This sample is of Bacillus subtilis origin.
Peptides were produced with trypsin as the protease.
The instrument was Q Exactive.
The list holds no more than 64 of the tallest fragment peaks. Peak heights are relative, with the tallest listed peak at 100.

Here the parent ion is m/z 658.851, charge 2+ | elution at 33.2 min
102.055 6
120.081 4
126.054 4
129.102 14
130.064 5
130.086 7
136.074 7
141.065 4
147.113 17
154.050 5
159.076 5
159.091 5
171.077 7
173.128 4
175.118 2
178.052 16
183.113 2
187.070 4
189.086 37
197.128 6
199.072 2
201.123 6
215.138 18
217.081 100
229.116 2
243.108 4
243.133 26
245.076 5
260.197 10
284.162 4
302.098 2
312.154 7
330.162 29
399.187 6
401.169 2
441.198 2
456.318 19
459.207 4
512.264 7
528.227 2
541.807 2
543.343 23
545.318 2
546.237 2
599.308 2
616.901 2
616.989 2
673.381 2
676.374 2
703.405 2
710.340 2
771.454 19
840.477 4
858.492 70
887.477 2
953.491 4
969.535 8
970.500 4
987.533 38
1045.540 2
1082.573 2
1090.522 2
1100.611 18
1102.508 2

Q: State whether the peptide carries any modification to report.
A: Modifications to report: none.

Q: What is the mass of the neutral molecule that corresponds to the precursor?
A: 1315.687 Da, calculated as (m/z − 1.00728) × 2.

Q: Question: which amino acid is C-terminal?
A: Lysine [K].

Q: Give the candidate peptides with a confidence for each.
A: SELESIDSPVIK
Certainty: 99%

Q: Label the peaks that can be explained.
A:
| m/z | ion |
|---|---|
| 102.055 | imm(E) |
| 129.102 | y1-H2O+ |
| 130.086 | y1-NH3+ |
| 147.113 | y1+ |
| 173.128 | internal SI-CO |
| 183.113 | internal SI-H2O |
| 189.086 | a2+ |
| 197.128 | internal PV |
| 199.072 | b2-H2O+ |
| 201.123 | internal SI |
| 215.138 | internal EL-CO |
| 217.081 | b2+ |
| 229.116 | internal ID |
| 243.133 | internal EL |
| 260.197 | y2+ |
| 284.162 | internal SPV |
| 312.154 | b3-H2O+ |
| 330.162 | b3+ |
| 399.187 | internal DSPV |
| 441.198 | b4-H2O+ |
| 456.318 | y4+ |
| 459.207 | b4+ |
| 528.227 | b5-H2O+ |
| 541.807 | y10-H2O++ |
| 543.343 | y5+ |
| 546.237 | b5+ |
| 771.454 | y7+ |
| 840.477 | y8-H2O+ |
| 858.492 | y8+ |
| 969.535 | y9-H2O+ |
| 970.500 | y9-NH3+ |
| 987.533 | y9+ |
| 1100.611 | y10+ |

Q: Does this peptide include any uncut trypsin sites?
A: None present.